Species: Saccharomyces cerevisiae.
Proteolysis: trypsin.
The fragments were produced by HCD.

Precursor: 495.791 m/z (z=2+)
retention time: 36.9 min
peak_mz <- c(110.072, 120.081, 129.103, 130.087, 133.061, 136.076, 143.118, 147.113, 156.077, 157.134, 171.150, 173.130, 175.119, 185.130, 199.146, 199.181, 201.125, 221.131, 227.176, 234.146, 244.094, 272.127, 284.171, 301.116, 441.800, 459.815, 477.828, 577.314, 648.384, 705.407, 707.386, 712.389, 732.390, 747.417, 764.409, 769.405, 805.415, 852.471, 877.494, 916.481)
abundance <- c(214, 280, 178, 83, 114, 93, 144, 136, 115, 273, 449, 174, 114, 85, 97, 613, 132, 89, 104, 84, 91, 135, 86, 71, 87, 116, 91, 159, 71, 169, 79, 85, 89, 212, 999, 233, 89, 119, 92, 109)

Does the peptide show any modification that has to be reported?
Nope.

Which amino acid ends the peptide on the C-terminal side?
Arginine, symbol R.

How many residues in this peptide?
9 residues long.

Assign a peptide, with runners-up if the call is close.
LIGGFVQTR (prob. 0.99)

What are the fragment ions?
y1 (175.119); y6 (707.386); y7 (764.409); y8 (877.494); b2 (227.176); a2 (199.181); imm(F) (120.081)

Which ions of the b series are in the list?
b2.

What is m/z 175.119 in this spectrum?
The peak at m/z 175.119 is y1: the last residue (R), charge 1+.

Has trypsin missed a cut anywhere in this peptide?
Missed cleavages: none.

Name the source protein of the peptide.
Mitochondrial import inner membrane translocase subunit TIM12 (TIM12, P32830), residues 76 to 84.